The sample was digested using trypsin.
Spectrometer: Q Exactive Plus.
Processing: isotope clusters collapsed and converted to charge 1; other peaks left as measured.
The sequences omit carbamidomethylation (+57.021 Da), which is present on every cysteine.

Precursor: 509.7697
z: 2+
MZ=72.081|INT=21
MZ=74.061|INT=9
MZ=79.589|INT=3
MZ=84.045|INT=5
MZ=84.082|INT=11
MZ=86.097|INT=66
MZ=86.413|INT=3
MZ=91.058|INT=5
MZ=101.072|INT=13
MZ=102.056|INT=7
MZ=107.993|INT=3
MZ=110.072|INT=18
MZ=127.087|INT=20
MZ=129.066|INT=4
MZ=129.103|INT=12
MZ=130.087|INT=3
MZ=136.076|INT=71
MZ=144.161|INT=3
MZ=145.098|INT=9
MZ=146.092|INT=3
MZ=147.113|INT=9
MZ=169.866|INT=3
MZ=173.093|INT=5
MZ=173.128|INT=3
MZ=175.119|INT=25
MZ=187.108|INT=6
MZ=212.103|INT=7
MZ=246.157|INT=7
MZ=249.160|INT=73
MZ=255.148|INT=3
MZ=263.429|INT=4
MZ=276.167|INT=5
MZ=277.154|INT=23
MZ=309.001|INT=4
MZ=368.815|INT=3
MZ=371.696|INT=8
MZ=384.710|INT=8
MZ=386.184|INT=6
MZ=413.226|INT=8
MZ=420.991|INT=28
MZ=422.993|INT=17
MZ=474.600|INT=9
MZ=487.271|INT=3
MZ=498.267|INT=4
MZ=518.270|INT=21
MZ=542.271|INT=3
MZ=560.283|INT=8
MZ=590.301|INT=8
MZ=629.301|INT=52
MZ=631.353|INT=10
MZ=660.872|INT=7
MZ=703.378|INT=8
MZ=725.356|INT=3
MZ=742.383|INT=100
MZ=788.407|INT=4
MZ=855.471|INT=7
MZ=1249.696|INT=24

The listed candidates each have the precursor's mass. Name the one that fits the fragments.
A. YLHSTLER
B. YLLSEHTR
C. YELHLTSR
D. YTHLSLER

Chosen: B (YLLSEHTR). Count the b and y ions that match: 5 for A, 9 for B, 2 for C and 2 for D.

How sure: 99%
Annotation: {"175.12": "y1", "276.17": "y2", "413.23": "y3", "542.27": "y4", "629.30": "y5", "742.38": "y6", "371.70": "y6(2+)", "855.47": "y7", "277.15": "b2", "725.36": "b6-H2O", "249.16": "a2", "74.06": "immonium T", "84.05": "immonium E-H2O", "86.10": "immonium L/I", "102.06": "immonium E", "110.07": "immonium H", "136.08": "immonium Y"}